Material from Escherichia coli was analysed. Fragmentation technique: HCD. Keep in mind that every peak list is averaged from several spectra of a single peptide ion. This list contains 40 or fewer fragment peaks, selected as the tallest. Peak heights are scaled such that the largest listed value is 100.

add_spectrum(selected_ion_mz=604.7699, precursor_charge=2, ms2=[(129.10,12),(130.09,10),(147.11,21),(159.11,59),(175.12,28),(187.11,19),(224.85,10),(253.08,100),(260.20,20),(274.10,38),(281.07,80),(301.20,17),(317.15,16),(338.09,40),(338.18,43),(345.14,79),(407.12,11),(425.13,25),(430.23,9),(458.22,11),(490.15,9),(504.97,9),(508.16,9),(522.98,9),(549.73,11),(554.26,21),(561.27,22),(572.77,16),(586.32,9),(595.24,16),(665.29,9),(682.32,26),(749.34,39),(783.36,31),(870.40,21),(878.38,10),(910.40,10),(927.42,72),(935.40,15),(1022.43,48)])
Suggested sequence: SVSGEGMTNNGR
Confidence: confident
Modified residues: none
Elemental formula: C45H77N17O20S
Calculated mass: 1207.5251 Da
Matched intensity: 23%
Bonds covered: 5 of 11
Stretches of unproven order: S1-V2, E5-M7, T8-G11
Labelled peaks:
ion	m/z
y(1)	175.12
y(5)	561.27
y(8)	878.38
y(9)	935.40
y(10)	1022.43
b(2)	187.11
a(2)	159.11
int SGE	274.10